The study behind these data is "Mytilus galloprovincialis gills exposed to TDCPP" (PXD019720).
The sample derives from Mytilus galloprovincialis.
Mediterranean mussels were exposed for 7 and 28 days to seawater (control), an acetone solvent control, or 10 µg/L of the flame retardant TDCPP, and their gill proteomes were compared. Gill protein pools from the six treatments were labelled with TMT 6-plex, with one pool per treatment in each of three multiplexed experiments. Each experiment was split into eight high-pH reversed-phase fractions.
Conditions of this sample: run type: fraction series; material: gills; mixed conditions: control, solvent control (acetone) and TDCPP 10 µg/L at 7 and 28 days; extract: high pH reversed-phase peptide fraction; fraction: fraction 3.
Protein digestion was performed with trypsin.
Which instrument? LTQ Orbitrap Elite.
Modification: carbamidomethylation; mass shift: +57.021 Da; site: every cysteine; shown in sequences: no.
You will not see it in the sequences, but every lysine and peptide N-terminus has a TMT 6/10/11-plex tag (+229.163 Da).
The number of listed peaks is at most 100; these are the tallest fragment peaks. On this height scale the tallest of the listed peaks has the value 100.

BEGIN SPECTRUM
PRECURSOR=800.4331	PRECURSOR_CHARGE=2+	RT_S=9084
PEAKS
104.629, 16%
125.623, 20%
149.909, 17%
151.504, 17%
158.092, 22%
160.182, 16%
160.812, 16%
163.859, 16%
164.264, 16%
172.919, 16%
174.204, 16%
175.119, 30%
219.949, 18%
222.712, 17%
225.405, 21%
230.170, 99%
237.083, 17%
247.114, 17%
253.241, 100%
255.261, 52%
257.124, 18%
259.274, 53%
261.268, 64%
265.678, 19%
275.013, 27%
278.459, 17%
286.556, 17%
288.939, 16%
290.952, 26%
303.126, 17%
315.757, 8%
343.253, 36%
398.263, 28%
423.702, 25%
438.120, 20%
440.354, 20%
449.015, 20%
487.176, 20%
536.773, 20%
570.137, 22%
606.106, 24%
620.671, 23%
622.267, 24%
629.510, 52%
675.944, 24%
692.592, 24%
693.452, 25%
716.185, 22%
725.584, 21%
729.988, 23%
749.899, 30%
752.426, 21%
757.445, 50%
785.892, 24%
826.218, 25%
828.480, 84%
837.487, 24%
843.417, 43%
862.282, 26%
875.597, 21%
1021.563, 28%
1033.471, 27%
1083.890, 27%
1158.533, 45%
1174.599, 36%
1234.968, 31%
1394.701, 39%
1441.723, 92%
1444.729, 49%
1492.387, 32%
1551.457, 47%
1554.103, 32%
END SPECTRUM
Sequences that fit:
- IVWEALPEEER, 90%
PTMs: only the fixed ones; Molecular formula: C70[13C]4H115N16[15N]O22; Bonds covered: 5 of 10; Protein match: VWFA domain-containing protein (MGAL_10B018349, A0A8B6BZC7); Protein positions: 1023-1033; Neutral mass: 1598.852 Da
Matched peaks:
| m/z | ion |
|---|---|
| 175.12 | y1 +R |
| 843.42 | y7 |
| 1158.53 | y9 +WE |
| 343.25 | b1 +I |
| 757.45 | b4 +VWE |
| 828.48 | b5 +A |
| 158.09 | y1-17 |
| 230.17 | intact tag |